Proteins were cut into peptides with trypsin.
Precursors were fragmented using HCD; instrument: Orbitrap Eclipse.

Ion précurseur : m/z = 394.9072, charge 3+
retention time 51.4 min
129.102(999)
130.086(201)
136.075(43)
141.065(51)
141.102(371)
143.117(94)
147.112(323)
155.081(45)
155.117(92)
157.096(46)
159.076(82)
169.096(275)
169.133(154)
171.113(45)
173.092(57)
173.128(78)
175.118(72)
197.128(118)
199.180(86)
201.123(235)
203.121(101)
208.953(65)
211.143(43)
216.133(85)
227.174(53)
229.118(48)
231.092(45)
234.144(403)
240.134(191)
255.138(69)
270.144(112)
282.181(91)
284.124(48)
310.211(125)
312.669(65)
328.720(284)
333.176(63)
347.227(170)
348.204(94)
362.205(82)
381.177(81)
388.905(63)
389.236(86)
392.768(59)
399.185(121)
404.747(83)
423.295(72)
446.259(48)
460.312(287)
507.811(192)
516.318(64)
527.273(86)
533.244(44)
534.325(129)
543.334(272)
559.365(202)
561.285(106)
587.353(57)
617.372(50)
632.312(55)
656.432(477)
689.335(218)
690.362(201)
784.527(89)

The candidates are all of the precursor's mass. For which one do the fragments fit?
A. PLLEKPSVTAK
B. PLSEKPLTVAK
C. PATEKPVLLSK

C, PATEKPVLLSK.

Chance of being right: 99%
Ion assignments:
147.112	y1
234.144	y2
347.227	y3
460.312	y4
656.432	y6
328.720	y6(2+)
784.527	y7
392.768	y7(2+)
507.811	y9(2+)
543.334	y10(2+)
169.096	b2
270.144	b3
399.185	b4
312.669	b6(2+)
362.205	b7(2+)
129.102	y1-H2O
130.086	y1-NH3
216.133	y2-H2O
534.325	y10-H2O(2+)
381.177	b4-H2O
255.138	b5-H2O(2+)
141.102	a2
388.905	prec-H2O(3+)
155.081	int. AT-H2O
169.133	int. PV-CO
173.092	int. AT
173.128	int. LS-CO
197.128	int. PV
199.180	int. LL-CO
201.123	int. LS
227.174	int. LL
310.211	int. PVL
423.295	int. PVLL
389.236	prec-H2O(3+) 13C